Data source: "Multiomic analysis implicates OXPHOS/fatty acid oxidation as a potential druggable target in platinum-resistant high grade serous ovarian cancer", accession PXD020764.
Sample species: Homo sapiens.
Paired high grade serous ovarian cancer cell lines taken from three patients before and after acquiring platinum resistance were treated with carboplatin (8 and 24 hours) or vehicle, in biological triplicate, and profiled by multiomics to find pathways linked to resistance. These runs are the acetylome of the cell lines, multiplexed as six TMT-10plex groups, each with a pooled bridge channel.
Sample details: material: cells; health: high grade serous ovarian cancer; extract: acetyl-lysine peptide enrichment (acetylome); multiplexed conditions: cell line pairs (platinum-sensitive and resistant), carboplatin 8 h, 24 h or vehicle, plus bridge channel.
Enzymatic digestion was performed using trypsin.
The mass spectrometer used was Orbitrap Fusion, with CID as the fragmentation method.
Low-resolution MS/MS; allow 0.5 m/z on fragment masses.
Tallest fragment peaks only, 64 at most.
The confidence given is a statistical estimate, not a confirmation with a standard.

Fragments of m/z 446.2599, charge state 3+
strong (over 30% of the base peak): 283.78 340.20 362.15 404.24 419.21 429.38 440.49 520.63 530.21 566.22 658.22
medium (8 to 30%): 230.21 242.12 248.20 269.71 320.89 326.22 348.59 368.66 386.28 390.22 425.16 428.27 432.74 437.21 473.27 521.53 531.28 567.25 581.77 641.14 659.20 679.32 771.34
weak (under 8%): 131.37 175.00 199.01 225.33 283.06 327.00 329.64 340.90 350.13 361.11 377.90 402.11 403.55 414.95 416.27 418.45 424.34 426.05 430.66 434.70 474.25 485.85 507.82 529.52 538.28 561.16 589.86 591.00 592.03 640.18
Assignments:
175.00 → y1 +R
416.27 → y3 +AK[Acetyl]
473.27 → y4 +G
530.21 → y5 +G
658.22 → y6 +Q
329.64 → y6++
771.34 → y7 +L
386.28 → y7++
566.22 → b4
283.78 → b4++
679.32 → b5 +L
340.20 → b5++
404.24 → b6++ +Q
432.74 → b7++ +G
581.77 → b10++ +GAK[Acetyl]
538.28 → a4
440.49 → p-H2O+++
474.25 → y4 M+1
531.28 → y5 M+1
567.25 → b4 M+1
659.20 → y6 M+1
Candidate: [TMT6plex]-AGAHLQGGAK[Acetyl]R
Conf.: 0.99
Mods: a TMT 6/10/11-plex tag on the N-terminus and acetylation on K10 | Molecular formula: C54[13C]4H98N19[15N]O16 | Monoisotopic mass: 1335.7574 Da | Intensity explained: 52% | Cleavages seen: 6 of 10 | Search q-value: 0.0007 | Protein: Glyceraldehyde-3-phosphate dehydrogenase (GAPDH, P04406) | Residues: 108-118